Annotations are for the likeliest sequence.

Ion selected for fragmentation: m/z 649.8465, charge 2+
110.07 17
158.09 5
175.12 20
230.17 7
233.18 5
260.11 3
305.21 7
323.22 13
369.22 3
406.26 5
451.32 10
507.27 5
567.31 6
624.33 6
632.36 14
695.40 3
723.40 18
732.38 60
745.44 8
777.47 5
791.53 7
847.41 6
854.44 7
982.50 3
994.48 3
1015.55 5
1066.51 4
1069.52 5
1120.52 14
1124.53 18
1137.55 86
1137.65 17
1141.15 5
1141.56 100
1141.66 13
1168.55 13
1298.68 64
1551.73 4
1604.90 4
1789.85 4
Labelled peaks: 175.12 is y1+ +R; 732.38 is y7+; 847.41 is y8+ +D; 567.31 is b2+ +[+304.2071]-FD; 624.33 is b3+ +G; 723.40 is b4+ +V; 854.44 is b5+ +M; 982.50 is b6+ +Q; 158.09 is y1-NH3+; 695.40 is a4+; 1298.68 is precursor+; 305.21 is whole tag
ID: [+304.2071]-FDGVMQAAR
ID confidence: very high
Competing matches: nothing close
Mods: a TMTpro tag on the N-terminus
Monoisotopic mass: 1297.6773 Da
Mass error: +0.8 ppm
Cleavages seen: 7 of 8
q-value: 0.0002
Protein: Hydroxymethylglutaryl-CoA lyase, mitochondrial (Hmgcl, P97519)
Position in protein: 150-158
Neutral mass: 1297.678 Da
Residues whose order the peaks leave open: none

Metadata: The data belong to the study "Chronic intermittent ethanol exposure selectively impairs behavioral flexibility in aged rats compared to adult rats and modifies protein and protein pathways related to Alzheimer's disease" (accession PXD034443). The sample was obtained from Rattus norvegicus. Sample details: material: hippocampus; time: aged (70 weeks old at start); tmt mix: ethanol gavage and water gavage rats; fraction: 17. Digestion enzyme: trypsin. The mass spectrometer used for acquisition was Q Exactive HF.